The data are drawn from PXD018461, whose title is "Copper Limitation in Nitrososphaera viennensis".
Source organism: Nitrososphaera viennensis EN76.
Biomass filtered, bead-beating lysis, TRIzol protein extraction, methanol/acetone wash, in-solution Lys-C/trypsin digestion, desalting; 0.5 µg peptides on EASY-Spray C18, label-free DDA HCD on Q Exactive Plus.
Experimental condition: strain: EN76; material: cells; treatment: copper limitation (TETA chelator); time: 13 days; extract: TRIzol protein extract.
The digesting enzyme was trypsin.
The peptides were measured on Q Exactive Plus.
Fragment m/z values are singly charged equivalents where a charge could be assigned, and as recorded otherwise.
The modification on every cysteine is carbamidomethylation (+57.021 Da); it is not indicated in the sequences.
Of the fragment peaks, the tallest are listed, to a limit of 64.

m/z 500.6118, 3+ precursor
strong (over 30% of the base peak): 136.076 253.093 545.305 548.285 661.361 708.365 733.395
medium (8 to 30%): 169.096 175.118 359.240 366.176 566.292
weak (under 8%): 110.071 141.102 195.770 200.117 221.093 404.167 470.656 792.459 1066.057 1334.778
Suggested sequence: DHIVTILYGELAR - very strong
Precursor error: -0.5 ppm
Explained intensity: 85%
Bond coverage: 7 of 12
Protein: Signal recognition particle 54 kDa protein (srp54, A0A060HKW9)
Location: 72-84
Peaks accounted for:
  110.071 H immonium
  136.076 Y immonium
  175.118 y1
  221.093 int YG
  253.093 b2
  359.240 y3
  366.176 b3
  545.305 y5
  548.285 b5-H2O
  566.292 b5
  661.361 b6-H2O
  708.365 y6
  792.459 b7